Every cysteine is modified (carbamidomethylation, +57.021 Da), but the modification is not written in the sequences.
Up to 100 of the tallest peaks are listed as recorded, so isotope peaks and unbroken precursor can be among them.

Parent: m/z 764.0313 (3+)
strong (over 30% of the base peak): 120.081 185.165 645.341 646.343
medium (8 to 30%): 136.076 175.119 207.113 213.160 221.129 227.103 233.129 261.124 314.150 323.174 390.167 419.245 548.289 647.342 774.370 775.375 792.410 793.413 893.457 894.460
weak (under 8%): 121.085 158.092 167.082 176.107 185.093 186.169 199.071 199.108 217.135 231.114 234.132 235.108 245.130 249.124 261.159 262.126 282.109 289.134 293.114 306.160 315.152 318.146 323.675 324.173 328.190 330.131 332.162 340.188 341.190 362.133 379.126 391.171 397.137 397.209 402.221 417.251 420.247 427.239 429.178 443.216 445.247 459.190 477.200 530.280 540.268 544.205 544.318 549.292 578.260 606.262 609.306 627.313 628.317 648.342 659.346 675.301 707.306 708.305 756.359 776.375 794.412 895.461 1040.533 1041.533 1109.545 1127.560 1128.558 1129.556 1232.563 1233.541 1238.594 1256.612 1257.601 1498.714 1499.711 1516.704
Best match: LVDDPSFPYESFTFPELMR
Probability correct: 0.99
Runners-up: none in contention
Elemental formula: C107H152N22O32S | Calculated mass: 2289.0664 Da | Mass error: +2.5 ppm | Protein: Beta-hexosaminidase subunit alpha (HEXA, P06865) | Order not fixed by the main ion series: L1-V2, S6-F7, P8-Y9
Assignments:
120.08  imm F
121.09  imm F+i
136.08  imm Y
158.09  y1-NH3
167.08  PS-H2O internal
175.12  y1
185.09  PS internal
185.17  a2
186.17  a2+i
199.11  PE-CO internal
207.11  SF-CO internal
213.16  b2
217.14  FP-CO internal
221.13  FT-CO internal
227.10  PE internal
231.11  FT-H2O internal
233.13  PY-CO internal
234.13  PY-CO internal+i
235.11  SF internal
245.13  FP internal
249.12  FT internal
261.12  PY internal
262.13  PY internal+i
289.13  y2-NH3
293.11  YE internal
306.16  y2
314.15  PSF-H2O internal
315.15  PSF-H2O internal+i
323.17  y5²⁺
323.68  y5²⁺+i
328.19  b3
330.13  VDD internal
332.16  PSF internal
340.19  PEL internal
341.19  PEL internal+i
390.17  PYE internal
391.17  PYE internal+i
402.22  y3-NH3
419.25  y3
420.25  y3+i
443.22  b4
477.20  PYES internal
530.28  y4-H2O
540.27  b5
548.29  y4
549.29  y4+i
628.32  y5-NH3
645.34  y5
646.34  y5+i
647.34  y5+2i
648.34  y5+3i
756.36  b7-H2O
774.37  b7
775.38  b7+i
776.38  b7+2i
792.41  y6
793.41  y6+i
794.41  y6+2i
893.46  y7
894.46  y7+i
895.46  y7+2i
1040.53  y8
1041.53  y8+i
1109.55  y9-H2O
1127.56  y9
1128.56  y9+i
1129.56  y9+2i
1238.59  y10-H2O
1256.61  y10
1498.71  y12-H2O
1499.71  y12-H2O+i

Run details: Biological source: Homo sapiens. The fragments were produced by HCD.